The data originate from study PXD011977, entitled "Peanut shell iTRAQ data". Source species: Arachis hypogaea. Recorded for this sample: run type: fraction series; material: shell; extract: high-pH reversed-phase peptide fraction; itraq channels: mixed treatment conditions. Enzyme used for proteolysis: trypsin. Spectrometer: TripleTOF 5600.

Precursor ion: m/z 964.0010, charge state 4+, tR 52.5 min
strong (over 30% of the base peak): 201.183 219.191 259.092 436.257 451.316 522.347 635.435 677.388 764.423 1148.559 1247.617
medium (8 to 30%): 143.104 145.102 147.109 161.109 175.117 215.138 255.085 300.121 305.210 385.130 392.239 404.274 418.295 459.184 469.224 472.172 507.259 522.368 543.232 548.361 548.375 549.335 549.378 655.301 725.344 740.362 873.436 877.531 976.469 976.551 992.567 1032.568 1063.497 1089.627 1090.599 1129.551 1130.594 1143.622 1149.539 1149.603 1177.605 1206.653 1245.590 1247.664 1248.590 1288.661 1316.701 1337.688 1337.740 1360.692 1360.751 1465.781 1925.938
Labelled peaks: IT internal = 215.138; intact tag = 305.210; PDGD internal = 385.130; b1 = 436.257; y1 = 451.316; y2 = 522.347; b2 = 549.335; y3 = 635.435; b3 = 677.388; b4 = 764.423; y5 = 877.531; y6 = 992.567; b8 = 1148.559; y8 = 1206.653; b9 = 1247.617; y9 = 1337.688; b10 = 1360.692; y10 = 1465.781
Possible peptides:
- (itraq8)-MLQSPDGDVIITNDGATILEQMDVDNQIAK(itraq8) (prob. 99%)
Modified residues: an iTRAQ 8-plex tag on the N-terminus and an iTRAQ 8-plex tag on K30
Formula: C150[13C]14H274N42[15N]2O57S2
Precursor mass error: +0.1 ppm
Share of listed intensity explained: 46%
Bond coverage: 15 of 29
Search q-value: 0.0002
Residues the ladder does not order: P5-D8, I11-E20, D23-V24, N26-Q27